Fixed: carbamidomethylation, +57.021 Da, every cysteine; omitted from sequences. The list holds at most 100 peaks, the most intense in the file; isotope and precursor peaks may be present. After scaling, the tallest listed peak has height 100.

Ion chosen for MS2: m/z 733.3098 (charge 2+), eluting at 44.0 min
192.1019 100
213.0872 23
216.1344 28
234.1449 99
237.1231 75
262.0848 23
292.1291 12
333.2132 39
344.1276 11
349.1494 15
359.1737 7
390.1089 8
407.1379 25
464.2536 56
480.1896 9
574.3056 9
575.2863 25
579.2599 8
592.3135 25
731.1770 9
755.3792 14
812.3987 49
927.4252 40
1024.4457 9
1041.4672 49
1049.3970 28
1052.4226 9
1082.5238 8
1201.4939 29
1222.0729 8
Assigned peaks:
234.14,y2+ +SK
333.21,y3+ +V
464.25,y4+ +M
592.31,y5+ +Q
755.38,y6+ +Y
812.40,y7+ +G
927.43,y8+ +D
1041.47,y9+ +N
1201.49,y10+ +C
216.13,y2-H2O+
574.31,y5-H2O+
575.29,y5-NH3+
1024.45,y9-NH3+
407.14,b3-H2O+
237.12,a2+
262.08,internal TC
292.13,internal YQ
349.15,internal GYQ
359.17,internal QMV
390.11,internal CND
480.19,internal GYQM
Sequence: YTCNDGYQMVSK (99%)
Mods: only the fixed ones | Molecular formula: C61H92N16O22S2 | Theoretical neutral mass: 1464.6014 Da | Mass error: +2.5 ppm | Share of listed intensity explained: 76% | Cleavages seen: 9 of 11 | Taxon: Salmo salar | Residues whose order the peaks leave open: Y1-T2, S11-K12

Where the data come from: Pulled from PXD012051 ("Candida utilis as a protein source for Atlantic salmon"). The sample was taken from Salmo salar. Recorded for this sample: material: blood plasma. Digest: trypsin. Run on Q Exactive.